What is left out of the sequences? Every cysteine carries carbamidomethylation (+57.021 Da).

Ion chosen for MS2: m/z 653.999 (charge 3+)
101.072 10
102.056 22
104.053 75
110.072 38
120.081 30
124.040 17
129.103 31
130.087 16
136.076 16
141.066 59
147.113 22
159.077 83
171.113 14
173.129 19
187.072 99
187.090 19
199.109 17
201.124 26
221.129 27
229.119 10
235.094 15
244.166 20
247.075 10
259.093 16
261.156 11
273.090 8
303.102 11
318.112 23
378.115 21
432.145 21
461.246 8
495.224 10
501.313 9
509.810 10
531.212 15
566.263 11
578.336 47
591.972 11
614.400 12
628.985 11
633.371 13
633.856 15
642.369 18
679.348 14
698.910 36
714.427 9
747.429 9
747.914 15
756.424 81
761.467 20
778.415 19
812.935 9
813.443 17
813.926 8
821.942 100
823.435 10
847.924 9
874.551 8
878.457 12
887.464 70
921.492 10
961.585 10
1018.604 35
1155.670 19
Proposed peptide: GEMMDLQHGSLFLRTPK
Conf.: 0.99
Modified residues: none | Theoretical neutral mass: 1958.9706 Da | Backbone bonds with an ion: 14 of 16 | Species: Homo sapiens | Order not fixed by the main ion series: G1-E2, R14-T15
Ions assigned:
* 101.072 = Q immonium
* 102.056 = E immonium
* 104.053 = M immonium
* 110.072 = H immonium
* 120.081 = F immonium
* 129.103 = y1-H2O
* 130.087 = y1-NH3
* 147.113 = y1
* 159.077 = a2
* 171.113 = internal TP-CO
* 173.129 = internal SL-CO
* 187.072 = b2
* 199.109 = internal TP
* 201.124 = internal SL
* 229.119 = internal DL
* 244.166 = y2
* 247.075 = internal MD
* 318.112 = b3
* 378.115 = internal MMD
* 501.313 = y4
* 509.810 = y9 2+
* 578.336 = y10 2+
* 614.400 = y5
* 633.856 = y11-NH3 2+
* 642.369 = y11 2+
* 698.910 = y12 2+
* 747.914 = y13-NH3 2+
* 756.424 = y13 2+
* 761.467 = y6
* 812.935 = y14-H2O 2+
* 813.443 = y14-H2O 2+ iso1
* 821.942 = y14 2+
* 874.551 = y7
* 878.457 = y15-H2O 2+
* 887.464 = y15 2+
* 961.585 = y8
* 1018.604 = y9
* 1155.670 = y10

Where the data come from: Species: Homo sapiens. Sample details: method: Q Exactive, LC-MS/MS. The digestion used trypsin. Method used for fragmentation: HCD.